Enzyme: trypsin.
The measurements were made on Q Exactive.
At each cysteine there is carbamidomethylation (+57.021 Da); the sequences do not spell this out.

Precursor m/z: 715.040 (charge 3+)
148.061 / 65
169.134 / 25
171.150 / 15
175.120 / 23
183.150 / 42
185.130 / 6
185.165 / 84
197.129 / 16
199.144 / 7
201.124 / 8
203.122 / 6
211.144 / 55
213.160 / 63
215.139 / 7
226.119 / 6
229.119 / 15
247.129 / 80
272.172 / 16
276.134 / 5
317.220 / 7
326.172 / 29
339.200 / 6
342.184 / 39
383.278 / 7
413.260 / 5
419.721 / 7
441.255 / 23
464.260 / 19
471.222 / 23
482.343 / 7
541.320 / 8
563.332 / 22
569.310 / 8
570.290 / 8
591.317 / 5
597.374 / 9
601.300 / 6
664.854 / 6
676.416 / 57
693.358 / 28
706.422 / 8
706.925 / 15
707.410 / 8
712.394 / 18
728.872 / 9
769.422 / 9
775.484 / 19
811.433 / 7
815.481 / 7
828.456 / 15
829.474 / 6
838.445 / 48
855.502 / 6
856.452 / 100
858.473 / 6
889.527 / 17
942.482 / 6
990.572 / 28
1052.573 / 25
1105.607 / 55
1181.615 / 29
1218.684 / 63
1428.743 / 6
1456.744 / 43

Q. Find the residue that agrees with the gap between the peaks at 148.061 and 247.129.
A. The distance between the peaks is 99.068, which fits the residue mass of valine (V), 99.068.

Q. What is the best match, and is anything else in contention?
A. RILVDDGSPVEFGAPLMVVE
Match probability: 99%
Also possible: none

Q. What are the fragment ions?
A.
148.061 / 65 y1
169.134 / 25 ?
171.150 / 15 ?
175.120 / 23 ?
183.150 / 42 ?
185.130 / 6 ?
185.165 / 84 ?
197.129 / 16 ?
199.144 / 7 ?
201.124 / 8 ?
203.122 / 6 ?
211.144 / 55 ?
213.160 / 63 ?
215.139 / 7 ?
226.119 / 6 internal GAP
229.119 / 15 y2-H2O
247.129 / 80 y2
272.172 / 16 ?
276.134 / 5 internal FGA
317.220 / 7 ?
326.172 / 29 internal PVE
339.200 / 6 internal GAPL
342.184 / 39 internal PLM
383.278 / 7 b3
413.260 / 5 ?
419.721 / 7 b8-H2O++
441.255 / 23 internal PLMV
464.260 / 19 ?
471.222 / 23 ?
482.343 / 7 b4
541.320 / 8 ?
563.332 / 22 ?
569.310 / 8 ?
570.290 / 8 ?
591.317 / 5 b11++
597.374 / 9 b5
601.300 / 6 internal PVEFGA
664.854 / 6 b12++
676.416 / 57 ?
693.358 / 28 b13++
706.422 / 8 ?
706.925 / 15 ?
707.410 / 8 ?
712.394 / 18 b6
728.872 / 9 b14++
769.422 / 9 b7
775.484 / 19 ?
811.433 / 7 ?
815.481 / 7 ?
828.456 / 15 a8
829.474 / 6 ?
838.445 / 48 b8-H2O
855.502 / 6 ?
856.452 / 100 b8
858.473 / 6 ?
889.527 / 17 ?
942.482 / 6 ?
990.572 / 28 ?
1052.573 / 25 b10
1105.607 / 55 ?
1181.615 / 29 b11
1218.684 / 63 ?
1428.743 / 6 a14
1456.744 / 43 b14
Probable co-eluting peptide: LVLDTNVIVAAFR, charge 2, m/z 715.92; its peaks: 175.120 is y1, 213.160 is b2, 464.260 is y4, 563.332 is y5, 676.416 is y6, 775.484 is y7, 889.527 is y8, 990.572 is y9, 1105.607 is y10, 1218.684 is y11